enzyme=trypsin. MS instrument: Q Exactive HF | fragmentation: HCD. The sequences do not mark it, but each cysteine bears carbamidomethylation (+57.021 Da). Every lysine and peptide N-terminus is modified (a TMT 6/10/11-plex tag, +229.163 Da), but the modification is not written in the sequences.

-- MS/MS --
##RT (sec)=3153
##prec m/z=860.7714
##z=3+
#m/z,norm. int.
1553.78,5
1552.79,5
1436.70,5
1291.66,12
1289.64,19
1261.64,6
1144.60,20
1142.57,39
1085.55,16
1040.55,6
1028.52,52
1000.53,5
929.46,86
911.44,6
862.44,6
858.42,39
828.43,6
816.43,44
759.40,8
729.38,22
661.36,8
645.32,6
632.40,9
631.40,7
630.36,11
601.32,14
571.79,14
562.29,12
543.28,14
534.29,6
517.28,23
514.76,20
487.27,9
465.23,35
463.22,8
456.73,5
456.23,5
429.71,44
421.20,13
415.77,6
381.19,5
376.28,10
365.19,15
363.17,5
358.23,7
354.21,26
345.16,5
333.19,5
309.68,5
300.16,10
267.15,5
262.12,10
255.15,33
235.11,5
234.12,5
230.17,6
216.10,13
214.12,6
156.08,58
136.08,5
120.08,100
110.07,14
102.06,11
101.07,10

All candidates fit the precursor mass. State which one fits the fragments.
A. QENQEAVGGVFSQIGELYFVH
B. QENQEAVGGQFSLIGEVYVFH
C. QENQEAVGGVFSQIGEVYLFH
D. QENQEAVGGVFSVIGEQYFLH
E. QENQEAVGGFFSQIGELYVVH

QENQEAVGGFFSQIGELYVVH (E). b and y ions with a match: 12 for A, 11 for B, 11 for C, 11 for D and 21 for E.

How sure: firm
Peak annotations:
mz,ion
101.07,imm(Q)
102.06,imm(E)
110.07,imm(H)
120.08,imm(F)
136.08,imm(Y)
156.08,y1
214.12,internal VGG
216.10,internal SQ
230.17,tag ion
235.11,internal FS
255.15,y2
262.12,internal GGF
300.16,internal EAV
345.16,internal FSQ-H2O
354.21,y3
358.23,b1
363.17,internal FSQ
463.22,internal GELY
487.27,b2
517.28,y4
601.32,b3
630.36,y5
729.38,b4
759.40,y6
816.43,y7
858.42,b5
911.44,b6-H2O
929.46,b6
1000.53,a7
1028.52,b7
1040.55,y9-NH3
1085.55,b8
1142.57,b9
1144.60,y10
1261.64,a10
1289.64,b10
1291.66,y11
1436.70,b11
1552.79,y14